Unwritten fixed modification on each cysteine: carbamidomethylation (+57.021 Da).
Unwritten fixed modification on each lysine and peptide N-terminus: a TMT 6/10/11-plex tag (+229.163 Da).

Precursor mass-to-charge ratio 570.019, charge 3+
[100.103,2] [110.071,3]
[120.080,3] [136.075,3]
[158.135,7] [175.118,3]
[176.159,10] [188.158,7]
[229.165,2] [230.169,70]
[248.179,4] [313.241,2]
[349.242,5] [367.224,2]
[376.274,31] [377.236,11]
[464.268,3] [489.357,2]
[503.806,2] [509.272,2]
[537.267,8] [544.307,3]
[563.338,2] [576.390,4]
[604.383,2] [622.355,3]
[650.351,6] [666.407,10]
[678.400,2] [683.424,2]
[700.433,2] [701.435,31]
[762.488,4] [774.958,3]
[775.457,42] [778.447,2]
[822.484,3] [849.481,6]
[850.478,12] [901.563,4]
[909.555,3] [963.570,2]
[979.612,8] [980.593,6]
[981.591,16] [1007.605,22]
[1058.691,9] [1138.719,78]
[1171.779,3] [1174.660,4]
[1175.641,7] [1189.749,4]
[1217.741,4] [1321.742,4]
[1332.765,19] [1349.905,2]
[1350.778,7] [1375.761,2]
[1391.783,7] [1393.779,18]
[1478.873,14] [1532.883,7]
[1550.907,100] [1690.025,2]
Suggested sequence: FCIKPIDK
Reliability: 0.99
PTMs: only the fixed ones
Elemental formula: C71[13C]12H137N14[15N]3O18S
Monoisotopic mass: 1707.0362 Da
Matched intensity: 38%
Bonds covered: 7 of 7
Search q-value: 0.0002
Precursor neutral mass: 1707.035 Da
Residues whose order the peaks leave open: none
Ion assignments: 120.080: Imm-F, 230.169: tag ion, 349.242: a1, 376.274: y1, 377.236: b1, 509.272: a2, 537.267: b2, 604.383: y3, 622.355: a3, 650.351: b3, 666.407: y7++, 683.424: y4-H2O, 701.435: y4, 979.612: a4, 1007.605: b4, 1058.691: y5, 1171.779: y6, 1189.749: a6, 1217.741: b6, 1332.765: b7

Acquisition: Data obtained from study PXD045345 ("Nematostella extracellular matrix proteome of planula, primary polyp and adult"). The sample was taken from Nematostella vectensis. The protease here was trypsin. MS instrument: Q Exactive.